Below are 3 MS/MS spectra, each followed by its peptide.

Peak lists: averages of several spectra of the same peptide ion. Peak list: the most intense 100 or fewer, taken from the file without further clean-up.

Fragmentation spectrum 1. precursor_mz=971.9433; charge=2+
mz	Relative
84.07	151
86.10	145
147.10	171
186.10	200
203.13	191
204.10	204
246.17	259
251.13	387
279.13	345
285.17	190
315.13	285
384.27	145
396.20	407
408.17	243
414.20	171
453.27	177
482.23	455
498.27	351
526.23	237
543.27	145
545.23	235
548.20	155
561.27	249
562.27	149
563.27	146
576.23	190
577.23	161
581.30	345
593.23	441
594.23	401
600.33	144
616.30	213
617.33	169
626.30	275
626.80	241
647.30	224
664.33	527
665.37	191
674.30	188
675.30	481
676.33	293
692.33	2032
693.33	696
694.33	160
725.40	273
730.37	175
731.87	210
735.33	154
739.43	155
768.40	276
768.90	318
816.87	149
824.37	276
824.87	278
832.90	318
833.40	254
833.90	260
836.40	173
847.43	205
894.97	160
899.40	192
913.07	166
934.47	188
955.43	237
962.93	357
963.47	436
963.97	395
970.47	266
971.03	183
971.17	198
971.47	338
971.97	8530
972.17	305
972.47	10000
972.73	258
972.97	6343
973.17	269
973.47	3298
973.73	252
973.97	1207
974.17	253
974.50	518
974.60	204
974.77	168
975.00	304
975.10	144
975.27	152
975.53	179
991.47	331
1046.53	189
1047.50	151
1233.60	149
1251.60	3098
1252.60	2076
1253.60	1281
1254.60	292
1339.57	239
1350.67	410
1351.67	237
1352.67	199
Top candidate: FMEGQVPYGSWYDHVK (confidence 99%)
Modifications: none; Theoretical neutral mass: 1941.8720 Da; Cleavages seen: 8 of 15; Residues the ladder does not order: F1-M2, G4-Q5, P7-S10, W11-Y12, D13-H14
What each peak is: 147.10 = y1+; 246.17 = y2+; 498.27 = y4+; 847.43 = y6+; 1251.60 = y10+; 626.30 = y10++; 1350.67 = y11+; 768.40 = y13++; 832.90 = y14++; 279.13 = b2+; 408.17 = b3+; 593.23 = b5+; 692.33 = b6+; 1233.60 = y10-H2O+; 576.23 = b5-NH3+; 674.30 = b6-H2O+; 675.30 = b6-NH3+; 251.13 = a2+; 664.33 = a6+; 962.93 = parent-H2O++; 693.33 = b6+ isotope; 1252.60 = y10+ isotope; 1351.67 = y11+ isotope

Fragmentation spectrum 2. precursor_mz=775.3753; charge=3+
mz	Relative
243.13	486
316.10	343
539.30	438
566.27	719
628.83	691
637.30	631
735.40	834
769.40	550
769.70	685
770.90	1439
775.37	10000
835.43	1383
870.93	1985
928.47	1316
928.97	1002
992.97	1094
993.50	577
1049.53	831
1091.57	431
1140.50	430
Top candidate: EPLEDAEANVVGSEAEQPQRR (confidence 90%)
Modifications: none; Theoretical neutral mass: 2323.1040 Da; Cleavages seen: 8 of 20; Residues the ladder does not order: E1-P2, N9-V10, V11-R21
What each peak is: 628.83 = y11++; 735.40 = y13++; 770.90 = y14++; 835.43 = y15++; 870.93 = y16++; 928.47 = y17++; 992.97 = y18++; 1049.53 = y19++; 539.30 = y4-NH3+; 1140.50 = y10-NH3+; 566.27 = b5-H2O+; 637.30 = b6-H2O+; 769.70 = parent-H2O+++

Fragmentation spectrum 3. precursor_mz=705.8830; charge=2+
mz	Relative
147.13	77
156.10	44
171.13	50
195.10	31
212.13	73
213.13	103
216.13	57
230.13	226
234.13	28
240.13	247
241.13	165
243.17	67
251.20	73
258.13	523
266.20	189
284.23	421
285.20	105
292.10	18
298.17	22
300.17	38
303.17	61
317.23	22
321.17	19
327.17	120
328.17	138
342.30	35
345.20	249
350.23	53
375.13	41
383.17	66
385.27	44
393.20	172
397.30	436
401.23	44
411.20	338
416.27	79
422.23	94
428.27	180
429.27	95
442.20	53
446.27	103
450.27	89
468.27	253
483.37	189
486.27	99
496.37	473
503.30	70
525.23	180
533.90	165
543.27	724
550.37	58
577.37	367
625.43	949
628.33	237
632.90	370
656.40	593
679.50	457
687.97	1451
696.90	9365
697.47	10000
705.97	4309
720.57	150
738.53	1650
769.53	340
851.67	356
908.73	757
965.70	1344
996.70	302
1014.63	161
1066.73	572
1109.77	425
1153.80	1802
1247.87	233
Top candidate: QESTGGIIEVLHK (confidence 99%)
Modifications: none; Theoretical neutral mass: 1409.7514 Da; Cleavages seen: 10 of 12; Residues the ladder does not order: Q1-E2, H12-K13
What each peak is: 284.23 = y2+; 397.30 = y3+; 496.37 = y4+; 625.43 = y5+; 738.53 = y6+; 851.67 = y7+; 908.73 = y8+; 965.70 = y9+; 1066.73 = y10+; 1153.80 = y11+; 577.37 = y11++; 258.13 = b2+; 345.20 = b3+; 240.13 = b2-H2O+; 543.27 = b6-NH3+; 656.40 = b7-NH3+; 769.53 = b8-NH3+; 996.70 = b10-H2O+; 1109.77 = b11-H2O+; 230.13 = a2+; 696.90 = parent-H2O++

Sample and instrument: Origin (species): Rattus norvegicus. Precursor fragmentation: CID. Fragment masses are of low resolution, good to about 0.5 m/z.